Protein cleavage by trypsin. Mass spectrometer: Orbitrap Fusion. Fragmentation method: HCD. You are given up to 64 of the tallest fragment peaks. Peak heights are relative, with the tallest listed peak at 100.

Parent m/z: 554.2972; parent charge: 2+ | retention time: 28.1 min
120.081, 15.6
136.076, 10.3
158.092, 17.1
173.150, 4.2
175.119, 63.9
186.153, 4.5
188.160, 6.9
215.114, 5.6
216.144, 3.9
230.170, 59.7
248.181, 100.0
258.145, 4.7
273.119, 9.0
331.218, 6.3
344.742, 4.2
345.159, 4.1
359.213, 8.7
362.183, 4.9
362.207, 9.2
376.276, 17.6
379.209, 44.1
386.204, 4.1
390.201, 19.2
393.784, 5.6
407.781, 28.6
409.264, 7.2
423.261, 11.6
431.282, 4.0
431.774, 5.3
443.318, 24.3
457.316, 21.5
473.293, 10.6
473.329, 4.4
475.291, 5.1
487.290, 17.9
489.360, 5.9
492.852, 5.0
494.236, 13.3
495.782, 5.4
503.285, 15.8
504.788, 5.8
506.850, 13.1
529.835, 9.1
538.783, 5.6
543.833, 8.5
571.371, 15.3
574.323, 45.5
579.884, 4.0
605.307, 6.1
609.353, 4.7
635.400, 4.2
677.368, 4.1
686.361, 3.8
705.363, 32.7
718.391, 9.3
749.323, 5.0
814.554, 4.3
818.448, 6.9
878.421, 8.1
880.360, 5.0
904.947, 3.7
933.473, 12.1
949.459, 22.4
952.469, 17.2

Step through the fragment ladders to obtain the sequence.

Precursor: m/z 554.2972; charge: 2+; neutral mass: 1106.580 Da.

y-ion ladder, read starting at the C-terminus, from H2O plus a proton (19.018):
y1 175.119: +156.101 = R
y? 605.307: +430.188 = a gap of unknown composition
y? 718.391: +113.084 = L/I
Step from the last y ion to MH+: 389.20 = C(+57.02) with the terminal +229.16

b-ion ladder, read starting at the N-terminus, from a single proton (1.007):
b1 390.201: +389.194 = C(+57.02) with the terminal +229.16
b2 503.285: +113.084 = L/I
b3 574.323: +71.038 = A
b4 705.363: +131.040 = M
b5 818.448: +113.085 = L/I
b6 933.473: +115.025 = D
(MH+ - H2O) less the final b ion: 156.10 = R

The matched peptide reads (tmt)-C(cam)LAMIDR and has a calculated mass of 1106.578 Da. The steps do not tell L from I, so the letters chosen there are not shown by the ladders.

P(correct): 99%
Assignments: 175.119 y1 +R | 605.307 y5 | 718.391 y6 +L | 390.201 b1 +(tmt)-C(cam) | 503.285 b2 +L | 574.323 b3 +A | 705.363 b4 +M | 818.448 b5 +I | 933.473 b6 +D | 158.092 y1-NH3 | 273.119 y2-NH3 | 386.204 y3-NH3 | 362.207 a1 | 475.291 a2 | 677.368 a4 | 230.170 tag ion